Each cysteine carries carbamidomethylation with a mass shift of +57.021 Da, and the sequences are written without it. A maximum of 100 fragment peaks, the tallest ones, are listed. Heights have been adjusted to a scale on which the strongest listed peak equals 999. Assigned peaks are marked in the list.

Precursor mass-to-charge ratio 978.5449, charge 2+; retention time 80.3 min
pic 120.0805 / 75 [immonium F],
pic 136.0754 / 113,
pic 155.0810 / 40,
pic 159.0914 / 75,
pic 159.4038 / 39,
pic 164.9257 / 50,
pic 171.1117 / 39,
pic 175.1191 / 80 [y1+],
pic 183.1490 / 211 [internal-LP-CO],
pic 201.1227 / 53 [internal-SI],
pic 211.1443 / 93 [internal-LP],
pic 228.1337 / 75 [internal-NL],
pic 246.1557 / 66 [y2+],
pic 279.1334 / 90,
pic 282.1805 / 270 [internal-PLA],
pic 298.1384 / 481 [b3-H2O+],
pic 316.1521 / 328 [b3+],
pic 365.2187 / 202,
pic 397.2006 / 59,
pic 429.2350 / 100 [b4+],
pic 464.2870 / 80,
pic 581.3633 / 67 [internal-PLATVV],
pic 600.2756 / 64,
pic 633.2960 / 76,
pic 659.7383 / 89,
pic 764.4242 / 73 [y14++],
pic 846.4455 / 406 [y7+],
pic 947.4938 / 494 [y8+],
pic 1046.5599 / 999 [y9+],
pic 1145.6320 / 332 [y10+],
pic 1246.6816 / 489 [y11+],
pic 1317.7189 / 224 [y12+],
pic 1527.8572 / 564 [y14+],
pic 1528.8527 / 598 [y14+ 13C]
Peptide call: DSILPLATVVTPNLFEAR (0.99)
Molecular formula: C89H146N22O27; Calculated monoisotopic mass: 1955.0728 Da; Mass error: +1.3 ppm; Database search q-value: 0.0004; Residues whose order the peaks leave open: D1-I3, P5-L6, P12-E16

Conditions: The sample was digested using trypsin. Peptides were fragmented with HCD and the spectra were recorded on Q Exactive.